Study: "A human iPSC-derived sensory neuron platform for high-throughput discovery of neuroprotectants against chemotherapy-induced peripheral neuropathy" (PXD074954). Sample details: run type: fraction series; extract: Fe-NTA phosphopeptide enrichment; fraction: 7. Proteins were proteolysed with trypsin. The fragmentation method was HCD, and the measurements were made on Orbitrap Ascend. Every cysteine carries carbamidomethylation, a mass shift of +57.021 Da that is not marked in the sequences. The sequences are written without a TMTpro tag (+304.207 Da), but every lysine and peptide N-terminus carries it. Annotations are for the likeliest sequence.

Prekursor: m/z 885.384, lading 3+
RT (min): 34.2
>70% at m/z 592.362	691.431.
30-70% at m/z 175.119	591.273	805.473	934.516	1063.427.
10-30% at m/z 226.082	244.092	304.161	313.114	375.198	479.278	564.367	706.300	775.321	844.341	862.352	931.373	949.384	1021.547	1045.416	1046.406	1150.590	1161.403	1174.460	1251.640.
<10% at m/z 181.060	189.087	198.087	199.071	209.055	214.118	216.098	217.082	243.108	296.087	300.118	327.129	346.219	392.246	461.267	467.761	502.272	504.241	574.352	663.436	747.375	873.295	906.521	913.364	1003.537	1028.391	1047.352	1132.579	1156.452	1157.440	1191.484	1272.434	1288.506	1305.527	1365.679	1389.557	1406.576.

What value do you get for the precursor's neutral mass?
2653.130 Da, the result of (m/z minus 1.00728) times 3.

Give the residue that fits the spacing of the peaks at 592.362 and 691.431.
gap=99.069; residue=valine (V); residue mass=99.068

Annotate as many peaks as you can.
m/z 175.119: y1
m/z 189.087: int ES-CO
m/z 198.087: int TN-H2O
m/z 199.071: int ES-H2O
m/z 214.118: int VN
m/z 216.098: int TN
m/z 217.082: int ES
m/z 226.082: int NE-H2O
m/z 243.108: int NQ
m/z 244.092: int NE
m/z 304.161: y2
m/z 375.198: y3
m/z 392.246: b1
m/z 461.267: b2-H2O
m/z 479.278: b2
m/z 504.241: y4
m/z 564.367: a3
m/z 574.352: b3-H2O
m/z 591.273: y5
m/z 592.362: b3
m/z 663.436: a4
m/z 691.431: b4
m/z 706.300: y6
m/z 775.321: y7-H3PO4
m/z 805.473: b5
m/z 862.352: y8-H3PO4
m/z 873.295: y7
m/z 906.521: a6
m/z 934.516: b6
m/z 949.384: y9-H3PO4
m/z 1003.537: b7-H2O
m/z 1021.547: b7
m/z 1047.352: y9
m/z 1063.427: y10-H3PO4
m/z 1132.579: b8-H2O
m/z 1150.590: b8
m/z 1161.403: y10
m/z 1191.484: y11-H3PO4
m/z 1251.640: b9
m/z 1272.434: y11-NH3
m/z 1305.527: y12-H3PO4
m/z 1365.679: b10
m/z 1406.576: y13-H3PO4

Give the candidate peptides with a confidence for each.
SSLVNESETNQNSSS(ph)DSEAER
Reliability: very high, 98%